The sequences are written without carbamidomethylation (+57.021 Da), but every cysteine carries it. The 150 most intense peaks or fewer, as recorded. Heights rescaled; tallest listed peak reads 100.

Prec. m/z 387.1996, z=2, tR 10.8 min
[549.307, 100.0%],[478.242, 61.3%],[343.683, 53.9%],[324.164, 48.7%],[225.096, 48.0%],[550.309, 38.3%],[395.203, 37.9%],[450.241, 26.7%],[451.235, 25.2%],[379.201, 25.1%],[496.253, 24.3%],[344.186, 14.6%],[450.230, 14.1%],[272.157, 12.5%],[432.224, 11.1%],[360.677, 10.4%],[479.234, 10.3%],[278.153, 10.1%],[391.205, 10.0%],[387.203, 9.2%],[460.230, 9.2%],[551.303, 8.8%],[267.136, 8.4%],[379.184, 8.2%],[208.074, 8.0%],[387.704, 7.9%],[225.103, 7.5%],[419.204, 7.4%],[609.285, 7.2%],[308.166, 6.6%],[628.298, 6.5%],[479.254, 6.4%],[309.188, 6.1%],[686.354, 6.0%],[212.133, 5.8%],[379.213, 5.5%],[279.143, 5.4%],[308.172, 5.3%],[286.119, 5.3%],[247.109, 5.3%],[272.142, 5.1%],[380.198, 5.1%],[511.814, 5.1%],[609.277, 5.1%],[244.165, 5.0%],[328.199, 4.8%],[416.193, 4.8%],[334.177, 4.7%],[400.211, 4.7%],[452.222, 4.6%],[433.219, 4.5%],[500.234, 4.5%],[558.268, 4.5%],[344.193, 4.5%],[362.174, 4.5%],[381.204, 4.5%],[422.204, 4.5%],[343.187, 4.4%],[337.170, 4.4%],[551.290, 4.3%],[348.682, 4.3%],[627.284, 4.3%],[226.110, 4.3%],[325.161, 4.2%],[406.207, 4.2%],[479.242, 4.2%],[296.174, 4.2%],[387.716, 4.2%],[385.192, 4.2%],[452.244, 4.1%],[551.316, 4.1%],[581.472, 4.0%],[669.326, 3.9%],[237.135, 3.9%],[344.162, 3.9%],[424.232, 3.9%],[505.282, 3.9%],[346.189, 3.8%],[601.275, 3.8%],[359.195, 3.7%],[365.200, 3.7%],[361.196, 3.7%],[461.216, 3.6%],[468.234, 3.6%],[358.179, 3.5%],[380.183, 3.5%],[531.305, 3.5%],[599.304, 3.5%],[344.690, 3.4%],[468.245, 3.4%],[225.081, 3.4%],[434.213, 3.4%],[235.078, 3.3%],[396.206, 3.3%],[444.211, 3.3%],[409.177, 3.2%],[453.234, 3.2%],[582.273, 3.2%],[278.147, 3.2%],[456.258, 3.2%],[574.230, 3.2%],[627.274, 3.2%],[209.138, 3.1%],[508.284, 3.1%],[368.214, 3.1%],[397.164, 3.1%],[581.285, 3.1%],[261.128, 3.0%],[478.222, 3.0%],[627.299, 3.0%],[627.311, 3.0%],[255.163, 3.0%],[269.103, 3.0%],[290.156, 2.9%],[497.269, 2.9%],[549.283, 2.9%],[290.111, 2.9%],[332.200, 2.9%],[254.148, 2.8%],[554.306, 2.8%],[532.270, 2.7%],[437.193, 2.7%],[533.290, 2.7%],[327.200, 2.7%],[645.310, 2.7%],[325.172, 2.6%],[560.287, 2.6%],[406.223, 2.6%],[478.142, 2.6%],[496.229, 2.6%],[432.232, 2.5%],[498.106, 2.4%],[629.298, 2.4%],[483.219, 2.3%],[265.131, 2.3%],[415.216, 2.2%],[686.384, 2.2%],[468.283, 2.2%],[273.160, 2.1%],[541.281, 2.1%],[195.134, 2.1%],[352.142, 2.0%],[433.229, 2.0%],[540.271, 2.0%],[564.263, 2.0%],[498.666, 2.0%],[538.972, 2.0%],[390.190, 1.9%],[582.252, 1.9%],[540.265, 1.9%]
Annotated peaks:
  209.138 internal-HV-CO
  225.096 b(2)
  237.135 internal-HV
  261.128 y(2)-NH3
  278.153 y(2)
  296.174 a(3)
  308.172 internal-HVA
  324.164 b(3)
  343.683 y(6)++
  344.186 y(6)++ isotope
  344.690 y(6)++ 2nd isotope
  361.196 y(3)-H2O
  362.174 y(3)-NH3
  379.201 y(3)
  387.203 precursor++
  387.704 precursor++ isotope
  395.203 b(4)
  396.206 b(4) isotope
  432.224 y(4)-H2O
  433.219 y(4)-NH3
  433.229 y(4)-H2O isotope
  450.241 y(4)
  478.242 b(5)-H2O
  479.242 b(5)-H2O isotope
  496.253 b(5)
  531.305 y(5)-H2O
  532.270 y(5)-NH3
  549.307 y(5)
  550.309 y(5) isotope
  551.316 y(5) 2nd isotope
  609.285 b(6)-H2O
  627.299 b(6)
  669.326 y(6)-NH3
  686.354 y(6)
Proposed peptide: SHVATMK
How sure: very high, 99%
Elemental formula: C32H56N10O10S | Calculated mass: 772.3902 Da | Precursor mass error: -7.1 ppm | Matched intensity: 54% | Bond coverage: 6 of 6 | Protein's organism: Candidatus Lokiarchaeum

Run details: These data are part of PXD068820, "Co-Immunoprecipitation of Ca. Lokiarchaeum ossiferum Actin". The sample was taken from Candidatus Lokiarchaeum ossiferum. Sample conditions: material: formaldehyde-crosslinked cell lysate; treatment: anti-Lokiactin antibody pull-down; extract: immunoprecipitation, on-bead digest. Digest: trypsin. The mass spectrometer was timsTOF HT.